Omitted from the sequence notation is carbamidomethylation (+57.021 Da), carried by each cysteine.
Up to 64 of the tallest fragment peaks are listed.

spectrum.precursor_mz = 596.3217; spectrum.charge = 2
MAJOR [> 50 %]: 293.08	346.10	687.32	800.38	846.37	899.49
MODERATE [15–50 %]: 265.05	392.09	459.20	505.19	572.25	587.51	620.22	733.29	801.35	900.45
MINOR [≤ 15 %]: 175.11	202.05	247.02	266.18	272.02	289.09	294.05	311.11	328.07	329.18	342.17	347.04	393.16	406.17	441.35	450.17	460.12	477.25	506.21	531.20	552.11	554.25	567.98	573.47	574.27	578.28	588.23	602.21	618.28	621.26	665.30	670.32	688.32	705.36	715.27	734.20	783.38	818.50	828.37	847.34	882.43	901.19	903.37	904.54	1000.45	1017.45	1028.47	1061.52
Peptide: YEVLDLLGNR
Conf.: secure
PTMs: none
Formula: C53H86N14O17
Mass error: -0.6 ppm
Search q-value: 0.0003
Order taken from the database: none
Explained peaks: y1 (175.11); y2 (289.09); y3 (346.10); y4 (459.20); y5 (572.25); y6 (687.32); y7 (800.38); y8 (899.49); y8 2+ (450.17); y9 (1028.47); b2 (293.08); b3 (392.09); b4 (505.19); b5 (620.22); b6 (733.29); b7 (846.37); b8 (903.37); b9 (1017.45); y3-H2O (328.07); y8-NH3 (882.43); b5-H2O (602.21); b6-H2O (715.27); b7-H2O (828.37); b9-NH3 (1000.45); a2 (265.05); a4 (477.25); a6 (705.36); precursor-H2O 2+ (587.51); precursor-NH3 2+ (588.23); b3 isotope (393.16); y4 isotope (460.12); b4 isotope (506.21); b5 isotope (621.26); y6 isotope (688.32); b6 isotope (734.20); y7 isotope (801.35); b7 isotope (847.34); y8 isotope (900.45); b8 isotope (904.54)

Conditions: Conditions of this sample: run type: standard; material: synthetic tryptic peptide pool. Acquisition details: instrument Orbitrap Fusion ETD, fragmentation CID. Fragment tolerance: 0.5 m/z. No biological sample was used; the peptides were synthesised.